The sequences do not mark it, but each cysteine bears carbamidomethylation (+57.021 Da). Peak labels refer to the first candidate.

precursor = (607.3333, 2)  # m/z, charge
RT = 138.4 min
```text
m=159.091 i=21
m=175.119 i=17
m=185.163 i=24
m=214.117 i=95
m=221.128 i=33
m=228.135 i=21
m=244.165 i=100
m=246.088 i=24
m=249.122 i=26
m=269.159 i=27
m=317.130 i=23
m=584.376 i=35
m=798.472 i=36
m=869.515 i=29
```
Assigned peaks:
mz,ion
244.165,y2
584.376,y6
798.472,y8
869.515,y9
214.117,b3
228.135,int. VGA
246.088,int. GGM
317.130,int. GGMA
First choice: VGGMADVVGALPK
Confidence in the match: 90%
Modified residues: none
Monoisotopic mass: 1212.6536 Da
Explained intensity: 71%
Bonds covered: 5 of 12
Observed mass: 1212.652 Da

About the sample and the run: The protease here was trypsin. Tandem mass spectra were obtained on Q Exactive HF.